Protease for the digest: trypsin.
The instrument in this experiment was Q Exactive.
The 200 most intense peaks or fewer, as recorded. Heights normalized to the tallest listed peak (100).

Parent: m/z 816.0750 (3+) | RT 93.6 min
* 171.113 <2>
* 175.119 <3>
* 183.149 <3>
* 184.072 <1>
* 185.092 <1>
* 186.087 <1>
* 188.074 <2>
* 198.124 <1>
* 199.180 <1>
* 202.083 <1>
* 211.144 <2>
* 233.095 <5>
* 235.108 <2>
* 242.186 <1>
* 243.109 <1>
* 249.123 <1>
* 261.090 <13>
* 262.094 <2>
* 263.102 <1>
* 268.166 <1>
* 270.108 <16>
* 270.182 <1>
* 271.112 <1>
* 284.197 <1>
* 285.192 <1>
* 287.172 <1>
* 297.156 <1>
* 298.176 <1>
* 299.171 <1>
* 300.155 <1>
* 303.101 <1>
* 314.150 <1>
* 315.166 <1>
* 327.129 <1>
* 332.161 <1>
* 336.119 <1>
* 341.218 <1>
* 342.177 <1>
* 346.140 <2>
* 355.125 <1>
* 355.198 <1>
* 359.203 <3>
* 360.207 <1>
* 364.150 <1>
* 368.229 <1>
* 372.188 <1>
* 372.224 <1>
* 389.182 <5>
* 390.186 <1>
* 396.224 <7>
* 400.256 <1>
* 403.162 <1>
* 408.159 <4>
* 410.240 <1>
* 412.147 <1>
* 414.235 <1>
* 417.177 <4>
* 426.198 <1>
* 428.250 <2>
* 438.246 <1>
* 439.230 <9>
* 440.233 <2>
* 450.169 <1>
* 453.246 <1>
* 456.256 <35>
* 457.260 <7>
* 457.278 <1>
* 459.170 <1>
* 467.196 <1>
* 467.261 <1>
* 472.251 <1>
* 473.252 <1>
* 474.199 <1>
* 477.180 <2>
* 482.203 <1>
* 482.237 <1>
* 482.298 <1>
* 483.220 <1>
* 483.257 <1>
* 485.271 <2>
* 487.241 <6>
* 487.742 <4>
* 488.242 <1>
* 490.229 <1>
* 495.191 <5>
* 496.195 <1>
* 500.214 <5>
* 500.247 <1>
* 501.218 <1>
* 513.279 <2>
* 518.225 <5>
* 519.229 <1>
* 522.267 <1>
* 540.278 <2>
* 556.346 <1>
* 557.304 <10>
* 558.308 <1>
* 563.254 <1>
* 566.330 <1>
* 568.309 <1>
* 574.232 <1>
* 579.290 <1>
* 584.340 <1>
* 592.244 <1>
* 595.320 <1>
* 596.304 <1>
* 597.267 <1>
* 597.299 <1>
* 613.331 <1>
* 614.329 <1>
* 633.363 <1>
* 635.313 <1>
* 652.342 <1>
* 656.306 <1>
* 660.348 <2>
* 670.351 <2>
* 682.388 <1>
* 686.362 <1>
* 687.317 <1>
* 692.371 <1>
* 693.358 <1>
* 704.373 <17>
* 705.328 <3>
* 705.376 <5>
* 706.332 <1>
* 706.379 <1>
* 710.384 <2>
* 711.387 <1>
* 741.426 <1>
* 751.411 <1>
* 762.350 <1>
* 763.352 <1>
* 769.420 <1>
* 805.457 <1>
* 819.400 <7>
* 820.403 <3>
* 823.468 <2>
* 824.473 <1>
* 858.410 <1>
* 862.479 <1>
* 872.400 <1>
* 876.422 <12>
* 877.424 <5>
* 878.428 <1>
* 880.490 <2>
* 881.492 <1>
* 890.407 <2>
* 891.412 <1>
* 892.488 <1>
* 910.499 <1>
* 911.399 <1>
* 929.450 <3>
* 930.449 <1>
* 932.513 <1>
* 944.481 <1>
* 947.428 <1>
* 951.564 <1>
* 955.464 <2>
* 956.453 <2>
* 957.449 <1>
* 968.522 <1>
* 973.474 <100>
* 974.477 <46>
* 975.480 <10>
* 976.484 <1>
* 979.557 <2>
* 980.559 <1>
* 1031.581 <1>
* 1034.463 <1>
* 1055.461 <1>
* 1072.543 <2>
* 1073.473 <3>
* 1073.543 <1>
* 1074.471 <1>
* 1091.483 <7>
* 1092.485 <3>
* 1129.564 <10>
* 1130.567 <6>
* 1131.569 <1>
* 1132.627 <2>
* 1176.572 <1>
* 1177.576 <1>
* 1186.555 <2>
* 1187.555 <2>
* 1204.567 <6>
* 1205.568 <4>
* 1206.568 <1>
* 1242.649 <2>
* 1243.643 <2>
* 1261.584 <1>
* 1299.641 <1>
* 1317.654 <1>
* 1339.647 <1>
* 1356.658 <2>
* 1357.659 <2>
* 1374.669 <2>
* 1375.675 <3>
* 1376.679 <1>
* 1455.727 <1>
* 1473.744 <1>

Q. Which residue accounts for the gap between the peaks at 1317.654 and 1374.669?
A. The gap is 57.015, which matches glycine (G), residue mass 57.021.

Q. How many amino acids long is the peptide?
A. 24 residues.

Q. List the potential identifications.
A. MEFSPIGQGSGLLGVPGDFTPPSR (near certain)

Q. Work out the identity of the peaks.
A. 175.119 = y1; 359.203 = y3; 456.256 = y4; 557.304 = y5; 704.373 = y6; 819.400 = y7; 876.422 = y8; 973.474 = y9; 487.241 = y9^2+; 1072.543 = y10; 1129.564 = y11; 1242.649 = y12; 261.090 = b2; 408.159 = b3; 495.191 = b4; 592.244 = b5; 705.328 = b6; 762.350 = b7; 890.407 = b8; 947.428 = b9; 1034.463 = b10; 1091.483 = b11; 1204.567 = b12; 1317.654 = b13; 1374.669 = b14; 1473.744 = b15; 342.177 = y3-17; 438.246 = y4-18; 439.230 = y4-17; 540.278 = y5-17; 686.362 = y6-18; 858.410 = y8-18; 955.464 = y9-18; 956.453 = y9-17; 477.180 = b4-18; 574.232 = b5-18; 687.317 = b6-18; 872.400 = b8-18; 1073.473 = b11-18; 1186.555 = b12-18; 1299.641 = b13-18; 1356.658 = b14-18; 1455.727 = b15-18; 233.095 = a2; 467.196 = a4; 1176.572 = a12; 171.113 = internal IG; 183.149 = internal PI-28; 184.072 = internal GSG-18; 185.092 = internal SP; 186.087 = internal GQ; 202.083 = internal GSG; 211.144 = internal PI; 235.108 = internal FS; 243.109 = internal GQG; 249.123 = internal FT; 263.102 = internal DF; 268.166 = internal PIG; 270.108 = internal PGD; 270.182 = internal LGV; 284.197 = internal GLL; 298.176 = internal SPI; 299.171 = internal IGQ; 314.150 = internal FSP-18; 315.166 = internal GSGL; 332.161 = internal FSP; 341.218 = internal GLLG; 346.140 = internal EFS-18; 355.198 = internal SPIG; 364.150 = internal EFS; 396.224 = internal PIGQ; 417.177 = internal PGDF; 453.246 = internal PIGQG; 518.225 = internal PGDFT; 262.094 = b2 iso1; 271.112 = internal PGD iso1; 360.207 = y3 iso1; 440.233 = y4-17 iso1; 457.260 = y4 iso1; 487.742 = y9^2+ iso1; 488.242 = y9^2+ iso2; 496.195 = b4 iso1; 519.229 = internal PGDFT iso1; 558.308 = y5 iso1; 705.376 = y6 iso1; 706.332 = b6 iso1; 706.379 = y6 iso2; 763.352 = b7 iso1; 820.403 = y7 iso1; 877.424 = y8 iso1; 878.428 = y8 iso2; 891.412 = b8 iso1; 957.449 = y9-17 iso1; 974.477 = y9 iso1; 975.480 = y9 iso2; 976.484 = y9 iso3; 1073.543 = y10 iso1; 1074.471 = b11-18 iso1; 1092.485 = b11 iso1; 1130.567 = y11 iso1; 1131.569 = y11 iso2; 1187.555 = b12-18 iso1; 1205.568 = b12 iso1; 1206.568 = b12 iso2; 1243.643 = y12 iso1; 1357.659 = b14-18 iso1; 1375.675 = b14 iso1; 1376.679 = b14 iso2

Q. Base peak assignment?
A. That peak, m/z 973.474, is y9: the last 9 residues (PGDFTPPSR), charge 1+.

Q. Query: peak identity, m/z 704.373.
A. Peak m/z 704.373 -> y6: the last 6 residues (FTPPSR), charge 1+.

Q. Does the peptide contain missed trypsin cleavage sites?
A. None.